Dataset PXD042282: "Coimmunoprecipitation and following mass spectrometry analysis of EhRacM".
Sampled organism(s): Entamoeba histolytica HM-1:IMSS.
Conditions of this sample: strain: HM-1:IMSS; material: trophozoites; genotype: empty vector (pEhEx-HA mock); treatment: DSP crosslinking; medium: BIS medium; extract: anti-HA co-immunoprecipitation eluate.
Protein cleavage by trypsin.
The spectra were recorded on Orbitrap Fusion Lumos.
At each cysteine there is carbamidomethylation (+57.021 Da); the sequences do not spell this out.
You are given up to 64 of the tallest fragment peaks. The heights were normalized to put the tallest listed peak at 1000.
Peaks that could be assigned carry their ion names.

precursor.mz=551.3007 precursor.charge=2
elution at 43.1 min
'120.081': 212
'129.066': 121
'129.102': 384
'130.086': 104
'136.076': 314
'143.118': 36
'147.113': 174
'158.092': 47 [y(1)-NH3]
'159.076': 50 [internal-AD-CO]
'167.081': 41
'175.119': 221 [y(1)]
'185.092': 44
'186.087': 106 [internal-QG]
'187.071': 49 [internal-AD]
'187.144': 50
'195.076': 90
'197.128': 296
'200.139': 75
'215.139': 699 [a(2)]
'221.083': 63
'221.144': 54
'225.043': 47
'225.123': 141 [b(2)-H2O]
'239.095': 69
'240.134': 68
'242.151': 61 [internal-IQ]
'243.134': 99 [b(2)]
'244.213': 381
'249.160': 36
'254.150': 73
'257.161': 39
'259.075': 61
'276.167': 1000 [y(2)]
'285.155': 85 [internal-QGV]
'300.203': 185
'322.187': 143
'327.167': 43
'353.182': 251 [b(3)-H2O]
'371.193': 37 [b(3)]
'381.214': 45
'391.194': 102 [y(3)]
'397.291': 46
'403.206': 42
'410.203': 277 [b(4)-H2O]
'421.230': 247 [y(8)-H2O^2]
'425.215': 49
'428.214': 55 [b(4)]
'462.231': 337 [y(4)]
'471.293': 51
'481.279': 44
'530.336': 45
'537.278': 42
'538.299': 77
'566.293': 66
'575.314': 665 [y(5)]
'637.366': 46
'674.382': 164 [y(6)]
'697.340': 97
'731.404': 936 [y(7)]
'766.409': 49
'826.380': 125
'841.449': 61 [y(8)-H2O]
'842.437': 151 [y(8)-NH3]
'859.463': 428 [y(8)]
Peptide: EIQGVIADTR 0.99
Modified residues: none; Molecular formula: C46H80N14O17; Error: +3.9 ppm; Share of listed intensity explained: 61%; Bonds covered: 8 of 9; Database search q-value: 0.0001; Source protein: UDENN domain-containing protein (EHI_161870, C4M6N0); Residues: 243-252; Organism: Entamoeba histolytica